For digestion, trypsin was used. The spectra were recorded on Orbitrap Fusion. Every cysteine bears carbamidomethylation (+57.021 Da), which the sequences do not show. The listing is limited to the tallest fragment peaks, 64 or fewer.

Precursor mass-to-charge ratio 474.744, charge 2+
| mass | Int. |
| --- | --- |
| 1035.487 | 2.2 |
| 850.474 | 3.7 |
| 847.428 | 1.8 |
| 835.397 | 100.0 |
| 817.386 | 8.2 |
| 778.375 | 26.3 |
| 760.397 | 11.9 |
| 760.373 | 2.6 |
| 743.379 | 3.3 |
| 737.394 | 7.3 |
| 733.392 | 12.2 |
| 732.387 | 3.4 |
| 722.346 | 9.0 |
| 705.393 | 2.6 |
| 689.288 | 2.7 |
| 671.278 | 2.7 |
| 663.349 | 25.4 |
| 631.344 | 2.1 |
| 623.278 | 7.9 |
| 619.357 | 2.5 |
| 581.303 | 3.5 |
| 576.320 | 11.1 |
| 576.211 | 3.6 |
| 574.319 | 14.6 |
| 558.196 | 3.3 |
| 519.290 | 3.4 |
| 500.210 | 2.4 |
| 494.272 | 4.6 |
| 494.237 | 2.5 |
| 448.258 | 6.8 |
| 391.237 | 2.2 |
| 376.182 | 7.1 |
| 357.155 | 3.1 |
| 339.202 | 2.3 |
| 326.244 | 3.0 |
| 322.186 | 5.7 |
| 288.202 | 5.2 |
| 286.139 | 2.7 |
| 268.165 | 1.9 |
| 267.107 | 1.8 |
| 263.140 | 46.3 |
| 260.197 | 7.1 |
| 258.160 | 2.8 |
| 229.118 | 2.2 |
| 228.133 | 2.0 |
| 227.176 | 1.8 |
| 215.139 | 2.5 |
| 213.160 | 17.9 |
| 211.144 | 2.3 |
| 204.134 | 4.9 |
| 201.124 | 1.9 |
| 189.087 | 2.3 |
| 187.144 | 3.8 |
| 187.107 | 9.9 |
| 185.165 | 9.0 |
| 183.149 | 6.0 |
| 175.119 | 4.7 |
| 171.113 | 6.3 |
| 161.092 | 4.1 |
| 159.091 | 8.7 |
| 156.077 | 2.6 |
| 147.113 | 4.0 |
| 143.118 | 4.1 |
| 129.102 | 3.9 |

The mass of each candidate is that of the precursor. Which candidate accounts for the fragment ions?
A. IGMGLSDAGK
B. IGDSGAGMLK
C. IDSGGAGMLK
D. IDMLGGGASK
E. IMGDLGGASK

Answer: B
Matched b and y ions by option: 5 for A, 12 for B, 9 for C, 3 for D and 2 for E.

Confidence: very strong
Labelled peaks:
147.113,y1
260.197,y2
391.237,y3
448.258,y4
519.290,y5
576.320,y6
663.349,y7
778.375,y8
835.397,y9
171.113,b2
286.139,b3
689.288,b8
129.102,y1-H2O
817.386,y9-H2O
671.278,b8-H2O
143.118,a2